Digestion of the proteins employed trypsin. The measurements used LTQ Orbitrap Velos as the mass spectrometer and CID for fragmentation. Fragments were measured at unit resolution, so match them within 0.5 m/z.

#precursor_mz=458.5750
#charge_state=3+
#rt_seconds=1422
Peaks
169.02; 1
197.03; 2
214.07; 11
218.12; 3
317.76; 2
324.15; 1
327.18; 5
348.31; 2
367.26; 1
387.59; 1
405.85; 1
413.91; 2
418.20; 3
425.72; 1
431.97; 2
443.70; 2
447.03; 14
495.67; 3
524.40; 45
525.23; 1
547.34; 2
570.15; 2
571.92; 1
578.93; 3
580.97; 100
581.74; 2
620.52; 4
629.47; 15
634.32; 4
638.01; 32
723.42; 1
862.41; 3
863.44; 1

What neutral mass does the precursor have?
1372.703 Da, the result of (m/z minus 1.00728) times 3.

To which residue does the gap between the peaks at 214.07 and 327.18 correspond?
Between the peaks lies a gap of 113.11, matching leucine or isoleucine (L/I), for which the residue mass is 113.08.

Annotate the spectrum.
b2-NH3 = 197.03; b2 = 214.07; y2 = 218.12; y6++ = 317.76; b3 = 327.18; y4 = 418.20; y8++ = 431.97; y9++ = 495.67; y10++ = 524.40; y5 = 547.34; b11++ = 578.93; y11++ = 580.97; y12-NH3++ = 629.47; y6 = 634.32; y12++ = 638.01; y8 = 862.41; y8 isotope = 863.44

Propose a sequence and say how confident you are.
* VNLGKPMSEAEAK	very high, 99%

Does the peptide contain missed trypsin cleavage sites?
No site was missed.